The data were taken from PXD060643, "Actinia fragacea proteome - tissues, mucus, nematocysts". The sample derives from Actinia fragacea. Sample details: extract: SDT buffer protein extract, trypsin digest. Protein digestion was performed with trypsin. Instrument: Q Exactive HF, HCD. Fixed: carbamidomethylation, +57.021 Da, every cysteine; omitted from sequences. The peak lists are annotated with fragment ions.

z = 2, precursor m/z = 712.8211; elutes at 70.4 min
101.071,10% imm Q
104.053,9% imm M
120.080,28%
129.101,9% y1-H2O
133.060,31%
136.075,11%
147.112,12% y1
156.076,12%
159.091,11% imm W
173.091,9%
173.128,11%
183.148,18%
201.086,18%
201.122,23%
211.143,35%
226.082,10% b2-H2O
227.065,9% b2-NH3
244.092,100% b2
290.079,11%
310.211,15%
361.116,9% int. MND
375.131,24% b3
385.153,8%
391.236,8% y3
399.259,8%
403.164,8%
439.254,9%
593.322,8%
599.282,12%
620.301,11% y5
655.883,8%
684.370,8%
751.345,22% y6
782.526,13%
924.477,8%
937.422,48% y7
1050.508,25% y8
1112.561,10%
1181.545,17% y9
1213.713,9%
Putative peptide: DQMLWMNDMLK
Reliability: firm, 99%
Modified residues: none
Elemental formula: C61H97N15O18S3
Mass error: -1.5 ppm
Explained intensity: 50%
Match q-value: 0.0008
Peptide ends: one end was not made by the enzyme